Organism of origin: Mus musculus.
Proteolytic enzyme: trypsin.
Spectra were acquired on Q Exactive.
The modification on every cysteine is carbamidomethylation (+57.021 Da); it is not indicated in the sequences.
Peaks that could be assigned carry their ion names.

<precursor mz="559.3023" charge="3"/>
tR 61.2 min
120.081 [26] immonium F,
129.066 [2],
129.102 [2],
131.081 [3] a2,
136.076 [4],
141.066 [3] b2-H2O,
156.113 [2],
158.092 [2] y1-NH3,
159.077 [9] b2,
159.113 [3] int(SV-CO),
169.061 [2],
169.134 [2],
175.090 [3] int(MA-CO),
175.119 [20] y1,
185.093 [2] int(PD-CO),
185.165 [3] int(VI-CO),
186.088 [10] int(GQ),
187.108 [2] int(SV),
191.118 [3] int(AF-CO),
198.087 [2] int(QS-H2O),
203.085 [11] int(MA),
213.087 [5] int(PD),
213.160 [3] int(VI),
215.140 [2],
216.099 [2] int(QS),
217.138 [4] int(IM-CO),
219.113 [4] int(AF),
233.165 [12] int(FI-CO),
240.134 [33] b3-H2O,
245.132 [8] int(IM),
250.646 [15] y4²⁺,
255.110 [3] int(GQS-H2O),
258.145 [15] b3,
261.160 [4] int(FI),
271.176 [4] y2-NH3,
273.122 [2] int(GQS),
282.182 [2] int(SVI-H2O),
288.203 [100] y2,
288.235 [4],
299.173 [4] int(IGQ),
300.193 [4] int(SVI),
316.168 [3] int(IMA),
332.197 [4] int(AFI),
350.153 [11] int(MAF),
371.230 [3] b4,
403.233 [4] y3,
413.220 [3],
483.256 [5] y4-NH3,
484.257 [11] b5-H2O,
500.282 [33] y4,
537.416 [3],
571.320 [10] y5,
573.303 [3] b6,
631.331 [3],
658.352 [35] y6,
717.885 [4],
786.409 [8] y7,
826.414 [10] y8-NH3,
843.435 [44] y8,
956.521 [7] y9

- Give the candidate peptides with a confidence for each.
  ASVIMAFIGQSAPDIR [99%]

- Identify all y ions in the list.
  y1, y2, y3, y4, y5, y6, y7, y8 and y9.